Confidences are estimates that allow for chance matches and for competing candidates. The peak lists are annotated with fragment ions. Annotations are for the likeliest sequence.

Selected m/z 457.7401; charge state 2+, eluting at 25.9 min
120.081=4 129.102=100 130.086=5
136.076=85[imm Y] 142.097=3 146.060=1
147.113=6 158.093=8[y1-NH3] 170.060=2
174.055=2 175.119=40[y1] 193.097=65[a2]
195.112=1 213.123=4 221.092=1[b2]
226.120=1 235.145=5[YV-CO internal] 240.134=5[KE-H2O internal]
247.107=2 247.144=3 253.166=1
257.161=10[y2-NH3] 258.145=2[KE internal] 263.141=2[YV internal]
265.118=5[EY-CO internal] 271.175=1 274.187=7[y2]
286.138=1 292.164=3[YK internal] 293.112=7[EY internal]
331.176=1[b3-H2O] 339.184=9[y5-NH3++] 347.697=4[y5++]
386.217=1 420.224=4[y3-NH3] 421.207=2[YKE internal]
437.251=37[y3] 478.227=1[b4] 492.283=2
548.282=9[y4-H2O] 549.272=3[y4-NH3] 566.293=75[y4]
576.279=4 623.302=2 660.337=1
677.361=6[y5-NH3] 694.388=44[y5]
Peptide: GYKEYVR
Confidence in the match: high
Molecular formula: C42H63N11O12
Intensity explained: 75%
Cleavages seen: 5 of 6
From protein: Modulator of DNA gyrase family protein (TDE_1309, Q73N47)
Residues whose order the peaks leave open: G1-Y2

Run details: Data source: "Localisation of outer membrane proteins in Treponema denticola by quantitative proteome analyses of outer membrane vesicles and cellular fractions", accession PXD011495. Sample organism: Treponema denticola ATCC 35405. Sample conditions: strain: ATCC 35405. For digestion, trypsin was used. Spectra were acquired on Q Exactive.